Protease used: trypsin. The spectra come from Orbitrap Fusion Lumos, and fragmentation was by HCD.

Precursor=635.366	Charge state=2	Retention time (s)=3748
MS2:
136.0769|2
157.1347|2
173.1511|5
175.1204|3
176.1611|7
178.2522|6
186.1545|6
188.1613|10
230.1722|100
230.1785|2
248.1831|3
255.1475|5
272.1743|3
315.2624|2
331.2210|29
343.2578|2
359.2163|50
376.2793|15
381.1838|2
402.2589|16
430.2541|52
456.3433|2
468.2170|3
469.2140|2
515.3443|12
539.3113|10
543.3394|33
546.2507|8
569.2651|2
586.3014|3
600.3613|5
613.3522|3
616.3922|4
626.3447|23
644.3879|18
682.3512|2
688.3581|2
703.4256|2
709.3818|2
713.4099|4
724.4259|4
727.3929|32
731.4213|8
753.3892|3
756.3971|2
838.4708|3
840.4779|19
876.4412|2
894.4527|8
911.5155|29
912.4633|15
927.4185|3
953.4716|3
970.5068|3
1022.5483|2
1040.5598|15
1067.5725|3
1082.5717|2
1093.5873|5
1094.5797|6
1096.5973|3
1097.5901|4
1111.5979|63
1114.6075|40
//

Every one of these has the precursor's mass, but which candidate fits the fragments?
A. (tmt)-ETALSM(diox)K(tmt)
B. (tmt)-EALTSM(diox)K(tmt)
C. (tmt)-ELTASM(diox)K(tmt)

B ((tmt)-EALTSM(diox)K(tmt)).

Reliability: 90%
Peak identities:
| m/z | ion |
|---|---|
| 376.2793 | y1 |
| 539.3113 | y2 |
| 626.3447 | y3 |
| 727.3929 | y4 |
| 840.4779 | y5 |
| 911.5155 | y6 |
| 359.2163 | b1 |
| 430.2541 | b2 |
| 543.3394 | b3 |
| 644.3879 | b4 |
| 731.4213 | b5 |
| 894.4527 | b6 |
| 709.3818 | y4-H2O |
| 713.4099 | b5-H2O |
| 876.4412 | b6-H2O |
| 331.2210 | a1 |
| 402.2589 | a2 |
| 515.3443 | a3 |
| 616.3922 | a4 |
| 703.4256 | a5 |
| 230.1722 | intact tag |